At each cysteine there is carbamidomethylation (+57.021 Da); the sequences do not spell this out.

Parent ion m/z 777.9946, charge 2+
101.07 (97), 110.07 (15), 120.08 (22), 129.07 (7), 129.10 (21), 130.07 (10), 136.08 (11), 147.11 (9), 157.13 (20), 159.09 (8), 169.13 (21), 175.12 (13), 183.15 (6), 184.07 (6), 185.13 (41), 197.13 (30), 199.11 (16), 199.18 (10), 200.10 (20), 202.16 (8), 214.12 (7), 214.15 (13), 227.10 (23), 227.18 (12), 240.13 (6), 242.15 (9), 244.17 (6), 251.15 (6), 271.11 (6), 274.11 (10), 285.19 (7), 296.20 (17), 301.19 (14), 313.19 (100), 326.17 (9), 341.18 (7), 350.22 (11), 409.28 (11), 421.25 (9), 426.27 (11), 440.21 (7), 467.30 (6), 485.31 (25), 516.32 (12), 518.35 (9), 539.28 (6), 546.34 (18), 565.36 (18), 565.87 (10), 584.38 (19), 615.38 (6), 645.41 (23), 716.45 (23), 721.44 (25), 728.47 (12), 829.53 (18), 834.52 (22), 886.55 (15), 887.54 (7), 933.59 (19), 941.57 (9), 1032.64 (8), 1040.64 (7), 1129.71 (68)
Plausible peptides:
1) LAQLPVVLHVALGPK (confidence 99%)
Mass error: +5.7 ppm | Matched intensity: 68% | Cleavages seen: 11 of 14 | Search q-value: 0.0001 | Protein: Sulfite reductase [NADPH] subunit beta (cys-4, Q7S8U6) | Observed mass: 1553.975 Da | Residues whose order the peaks leave open: L1-A2, P5-V6, A11-L12
Matched peaks:
- 147.11: y1
- 244.17: y2
- 301.19: y3
- 485.31: y5
- 584.38: y6
- 721.44: y7
- 834.52: y8
- 933.59: y9
- 467.30: y9^2+
- 1129.71: y11
- 565.36: y11^2+
- 185.13: b2
- 313.19: b3
- 426.27: b4
- 129.10: y1-H2O
- 157.13: a2
- 285.19: a3
- 169.13: int(PV-CO)
- 197.13: int(PV)
- 200.10: int(AQ)
- 214.15: int(QL-CO)
- 242.15: int(QL)
- 251.15: int(LH)
- 296.20: int(PVV)
- 350.22: int(VLH)
- 409.28: int(LPVV)
- 421.25: int(LHVA)
- 546.34: int(PVVLH)
- 645.41: int(PVVLHV)
- 101.07: imm(Q)
- 110.07: imm(H)

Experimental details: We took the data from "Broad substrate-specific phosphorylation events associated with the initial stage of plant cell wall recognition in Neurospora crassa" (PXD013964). Organism of origin: Neurospora crassa. Sample conditions: strain: FGSC 2489; genotype: wild type; medium: Vogel's salts, pre-grown on 2% sucrose; treatment: cellobiose; dose: 0.5%; time: 2 minute. Protein digestion was performed with trypsin. Measurements were performed with Q Exactive as the instrument.